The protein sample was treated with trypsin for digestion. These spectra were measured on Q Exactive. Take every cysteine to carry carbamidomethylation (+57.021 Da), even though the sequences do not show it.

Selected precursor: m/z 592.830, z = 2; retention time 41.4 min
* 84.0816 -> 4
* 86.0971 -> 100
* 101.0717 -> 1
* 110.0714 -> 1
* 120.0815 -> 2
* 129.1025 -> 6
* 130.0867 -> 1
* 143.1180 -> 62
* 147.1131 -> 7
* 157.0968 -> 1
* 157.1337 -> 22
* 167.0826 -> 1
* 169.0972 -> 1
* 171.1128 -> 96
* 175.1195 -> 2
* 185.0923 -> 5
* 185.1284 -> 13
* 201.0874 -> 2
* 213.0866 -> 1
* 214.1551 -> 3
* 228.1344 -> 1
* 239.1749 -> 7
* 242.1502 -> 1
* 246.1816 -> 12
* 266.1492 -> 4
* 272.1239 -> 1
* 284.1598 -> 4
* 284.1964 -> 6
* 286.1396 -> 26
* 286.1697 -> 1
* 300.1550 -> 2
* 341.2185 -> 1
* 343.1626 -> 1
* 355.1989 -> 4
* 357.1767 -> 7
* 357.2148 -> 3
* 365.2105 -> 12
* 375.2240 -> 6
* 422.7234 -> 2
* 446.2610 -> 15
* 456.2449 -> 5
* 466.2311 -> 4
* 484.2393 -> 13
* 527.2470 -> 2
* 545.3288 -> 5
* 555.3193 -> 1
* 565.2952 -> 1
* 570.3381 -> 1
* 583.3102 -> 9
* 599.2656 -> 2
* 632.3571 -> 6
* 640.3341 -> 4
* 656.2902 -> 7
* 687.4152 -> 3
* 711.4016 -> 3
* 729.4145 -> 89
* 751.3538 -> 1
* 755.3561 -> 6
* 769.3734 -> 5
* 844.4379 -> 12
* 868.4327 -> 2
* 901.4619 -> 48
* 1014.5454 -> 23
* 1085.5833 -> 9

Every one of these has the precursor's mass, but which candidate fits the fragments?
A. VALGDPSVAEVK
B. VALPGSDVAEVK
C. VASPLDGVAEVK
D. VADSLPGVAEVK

Answer: A

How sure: 99%
Assignments: imm. L/I = 86.0971, b2+ = 171.1128, y7+ = 729.4145, a2+ = 143.1180, y9+ = 901.4619, int(LGD) = 286.1396, y10+ = 1014.5454, int(AL-CO) = 157.1337, y4+ = 446.2610, int(AL) = 185.1284, int(PSVAE) = 484.2393, y2+ = 246.1816, y7++ = 365.2105, y8+ = 844.4379, y11+ = 1085.5833, int(PSVAEV) = 583.3102, y1+ = 147.1131, int(ALGD) = 357.1767, b3+ = 284.1964, y6+ = 632.3571, y1-H2O+ = 129.1025, y3+ = 375.2240, int(PS) = 185.0923, b5+ = 456.2449, y5+ = 545.3288, int(PSVA) = 355.1989, b7+ = 640.3341, int(PSV) = 284.1598, int(PSV-H2O) = 266.1492, imm. K-NH3 = 84.0816, y7-H2O+ = 711.4016, y3-H2O+ = 357.2148, int(VAE) = 300.1550, y8++ = 422.7234, int(AE) = 201.0874, b4+ = 341.2185, int(ALG) = 242.1502, y1-NH3+ = 130.0867, int(PS-CO) = 157.0968, int(PS-H2O) = 167.0826, int(DP) = 213.0866